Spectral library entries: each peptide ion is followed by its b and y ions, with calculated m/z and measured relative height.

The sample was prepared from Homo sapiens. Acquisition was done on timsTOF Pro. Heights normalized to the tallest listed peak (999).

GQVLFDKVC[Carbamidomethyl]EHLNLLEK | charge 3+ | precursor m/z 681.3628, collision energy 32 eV
- 186.087 = 657 = b2+
- 276.155 = 620 = y2+
- 398.240 = 379 = b4+
- 502.324 = 407 = y4+
- 578.295 = 83 = y9++
- 691.877 = 166 = y11++
- 729.451 = 509 = y6+
- 749.390 = 444 = y12++
- 822.924 = 638 = y13++
- 879.466 = 361 = y14++
- 929.001 = 999 = y15++
- 995.552 = 185 = y8+
- 1155.583 = 564 = y9+

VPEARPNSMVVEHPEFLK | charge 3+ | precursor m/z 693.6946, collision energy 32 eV
- 260.197 = 759 = y2+
- 385.713 = 718 = y6++
- 426.222 = 635 = b8++
- 491.742 = 614 = b9++
- 499.769 = 791 = y8++
- 536.308 = 208 = y4+
- 541.277 = 666 = b10++
- 549.303 = 697 = y9++
- 590.811 = 749 = b11++
- 633.361 = 999 = y5+
- 655.332 = 416 = b12++
- 715.361 = 520 = y12++
- 723.862 = 697 = b13++
- 770.420 = 603 = y6+
- 851.437 = 448 = b8+
- 877.456 = 822 = y15++
- 899.462 = 208 = y7+
- 910.443 = 104 = b16++
- 941.978 = 354 = y16++
- 966.985 = 427 = b17++
- 982.477 = 416 = b9+
- 990.504 = 593 = y17++
- 998.531 = 562 = y8+
- 1081.546 = 416 = b10+
- 1097.599 = 708 = y9+
- 1309.657 = 479 = b12+
- 1429.714 = 500 = y12+

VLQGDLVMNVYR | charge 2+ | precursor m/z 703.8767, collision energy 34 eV
- 338.182 = 370 = y2+
- 341.218 = 493 = b3+
- 437.251 = 456 = y3+
- 513.267 = 456 = b5+
- 551.294 = 444 = y4+
- 682.334 = 715 = y5+
- 725.419 = 999 = b7+
- 781.403 = 259 = y6+
- 894.487 = 148 = y7+
- 1009.514 = 752 = y8+
- 1066.535 = 530 = y9+
- 1194.594 = 765 = y10+
- 1307.678 = 111 = y11+

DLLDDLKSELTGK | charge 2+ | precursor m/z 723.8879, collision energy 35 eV
- 305.182 = 717 = y3+
- 342.202 = 999 = b3+
- 418.266 = 371 = y4+
- 457.229 = 423 = b4+
- 547.309 = 833 = y5+
- 572.256 = 756 = b5+
- 634.341 = 743 = y6+
- 685.340 = 794 = b6+
- 762.436 = 589 = y7+
- 875.520 = 115 = y8+
- 900.467 = 128 = b8+
- 990.547 = 666 = y9+
- 1029.510 = 435 = b9+
- 1105.573 = 615 = y10+
- 1142.594 = 500 = b10+
- 1218.658 = 500 = y11+
- 1243.642 = 717 = b11+

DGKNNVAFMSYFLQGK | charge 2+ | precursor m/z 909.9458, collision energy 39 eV
- 415.194 = 150 = b4+
- 445.277 = 183 = y4+
- 592.345 = 999 = y5+
- 628.305 = 450 = b6+
- 842.441 = 183 = y7+
- 973.481 = 383 = y8+
- 1120.550 = 716 = y9+
- 1191.587 = 766 = y10+
- 1404.698 = 749 = y12+

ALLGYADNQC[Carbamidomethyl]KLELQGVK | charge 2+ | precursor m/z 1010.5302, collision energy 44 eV
- 303.203 = 957 = y3+
- 355.234 = 859 = b4+
- 431.261 = 999 = y4+
- 518.297 = 450 = b5+
- 544.345 = 127 = y5+
- 589.334 = 281 = b6+
- 673.388 = 520 = y6+
- 704.361 = 788 = b7+
- 786.472 = 520 = y7+
- 818.404 = 169 = b8+
- 946.463 = 310 = b9+
- 1074.598 = 366 = y9+
- 1202.656 = 886 = y10+
- 1234.589 = 324 = b11+
- 1316.699 = 676 = y11+
- 1347.673 = 281 = b12+
- 1431.726 = 464 = y12+
- 1476.715 = 295 = b13+

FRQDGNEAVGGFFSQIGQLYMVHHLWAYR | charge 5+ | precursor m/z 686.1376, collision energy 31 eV
- 424.188 = 943 = b7++
- 459.707 = 999 = b8++
- 541.288 = 721 = y8++
- 547.262 = 333 = b4+
- 688.340 = 860 = y10++
- 718.327 = 472 = b6+
- 845.442 = 278 = y6+
- 847.369 = 638 = b7+
- 877.418 = 402 = b16++
- 918.406 = 291 = b8+
- 1081.569 = 708 = y8+

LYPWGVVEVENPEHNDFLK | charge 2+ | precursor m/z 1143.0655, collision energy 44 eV
- 407.265 = 507 = y3+
- 522.292 = 999 = y4+
- 617.308 = 714 = b5+
- 716.377 = 666 = b6+
- 773.394 = 143 = y6+
- 944.488 = 301 = b8+
- 1172.599 = 143 = b10+
- 1242.575 = 619 = y10+
- 1512.737 = 698 = b13+
- 1569.754 = 507 = y13+

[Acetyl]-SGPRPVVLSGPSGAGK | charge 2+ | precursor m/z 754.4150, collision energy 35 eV
- 332.193 = 245 = y4+
- 516.278 = 139 = y6+
- 537.278 = 490 = b5+
- 573.299 = 205 = y7+
- 660.331 = 139 = y8+
- 735.415 = 999 = b7+
- 773.415 = 165 = y9+
- 848.499 = 172 = b8+
- 872.484 = 225 = y10+
- 935.531 = 284 = b9+
- 992.552 = 172 = b10+
- 1068.605 = 132 = y12+
- 1176.637 = 119 = b12+
- 1233.659 = 66 = b13+
- 1304.696 = 212 = b14+

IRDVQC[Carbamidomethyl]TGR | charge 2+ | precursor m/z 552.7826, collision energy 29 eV
- 270.192 = 689 = b2+
- 333.188 = 539 = y3+
- 385.219 = 494 = b3+
- 484.288 = 597 = b4+
- 493.219 = 999 = y4+
- 612.346 = 218 = b5+
- 621.277 = 712 = y5+
- 720.346 = 643 = y6+
- 772.377 = 827 = b6+
- 835.373 = 253 = y7+
- 873.425 = 655 = b7+

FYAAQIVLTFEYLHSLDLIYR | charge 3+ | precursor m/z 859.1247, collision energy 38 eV
- 311.139 = 448 = b2+
- 382.176 = 112 = b3+
- 453.213 = 411 = b4+
- 508.780 = 486 = y8++
- 564.350 = 691 = y4+
- 581.272 = 486 = b5+
- 711.375 = 532 = y11++
- 879.493 = 401 = y7+
- 891.975 = 523 = y14++
- 941.509 = 999 = y15++
- 998.051 = 467 = y16++
- 1016.552 = 495 = y8+
- 1063.054 = 467 = b18++
- 1097.599 = 392 = y18++
- 1133.118 = 532 = y19++
- 1214.649 = 93 = y20++
- 1292.700 = 121 = y10+
- 1559.814 = 103 = b13+
- 1669.858 = 205 = y13+

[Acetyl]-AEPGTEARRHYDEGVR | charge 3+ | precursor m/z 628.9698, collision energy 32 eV
- 505.754 = 999 = b9++
- 594.305 = 712 = y9++
- 629.824 = 890 = y10++
- 698.299 = 972 = b7+
- 806.361 = 287 = b14++
- 886.427 = 821 = y15++

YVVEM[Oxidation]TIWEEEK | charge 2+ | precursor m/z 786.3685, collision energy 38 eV
- 263.139 = 802 = b2+
- 362.207 = 923 = b3+
- 491.250 = 999 = b4+
- 833.404 = 741 = y6+
- 1081.487 = 833 = y8+
- 1210.530 = 560 = y9+
- 1309.598 = 151 = y10+
- 1425.624 = 333 = b11+

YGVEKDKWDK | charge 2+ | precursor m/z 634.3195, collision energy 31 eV
- 262.140 = 999 = y2+
- 320.160 = 359 = b3+
- 449.203 = 140 = b4+
- 576.314 = 734 = y4+
- 577.298 = 468 = b5+
- 691.341 = 734 = y5+
- 692.325 = 281 = b6+
- 819.436 = 406 = y6+
- 948.479 = 827 = y7+
- 1006.499 = 874 = b8+
- 1047.547 = 390 = y8+
- 1104.568 = 312 = y9+
- 1121.526 = 297 = b9+